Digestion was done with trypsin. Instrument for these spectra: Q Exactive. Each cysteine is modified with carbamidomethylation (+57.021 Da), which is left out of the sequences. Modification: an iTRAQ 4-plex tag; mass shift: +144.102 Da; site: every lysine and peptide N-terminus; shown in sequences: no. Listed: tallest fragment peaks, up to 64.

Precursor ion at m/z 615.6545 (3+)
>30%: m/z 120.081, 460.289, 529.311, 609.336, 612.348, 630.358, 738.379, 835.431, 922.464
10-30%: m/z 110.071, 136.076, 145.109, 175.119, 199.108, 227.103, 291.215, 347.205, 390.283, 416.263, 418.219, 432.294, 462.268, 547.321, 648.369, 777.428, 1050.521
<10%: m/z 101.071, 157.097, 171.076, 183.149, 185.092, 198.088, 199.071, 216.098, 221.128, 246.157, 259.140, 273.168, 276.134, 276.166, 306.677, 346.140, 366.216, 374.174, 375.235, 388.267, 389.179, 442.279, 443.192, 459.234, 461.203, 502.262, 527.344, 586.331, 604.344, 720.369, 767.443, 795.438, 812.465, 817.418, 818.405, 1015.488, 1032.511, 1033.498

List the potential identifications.
TTLSTFQSPEFSVTR (99%)

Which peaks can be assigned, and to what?
y1 at 175.119; y2 at 276.166; y3 at 375.235; y4 at 462.268; y5 at 609.336; y6 at 738.379; y7 at 835.431; y7++ at 418.219; y8 at 922.464; y9 at 1050.521; b1 at 246.157; b2 at 347.205; b3 at 460.289; b4 at 547.321; b5 at 648.369; b6 at 795.438; y2-NH3 at 259.140; y6-H2O at 720.369; y7-H2O at 817.418; y7-NH3 at 818.405; y9-H2O at 1032.511; y9-NH3 at 1033.498; b3-H2O at 442.279; b4-H2O at 529.311; b5-H2O at 630.358; b6-H2O at 777.428; a3 at 432.294; a6 at 767.443; internal-SP-CO at 157.097; internal-SP at 185.092; internal-QS-H2O at 198.088; internal-PE-CO at 199.108; internal-QS at 216.098; internal-PE at 227.103; internal-FQ at 276.134; internal-PEF at 374.174; internal-SPEF at 461.203; Q immonium at 101.071; F immonium at 120.081; tag ion at 145.109

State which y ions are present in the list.
y1, y2, y3, y4, y5, y6, y7, y8 and y9.

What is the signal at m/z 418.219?
It is y7++ at m/z 418.219: the last 7 residues (PEFSVTR), charge 2+.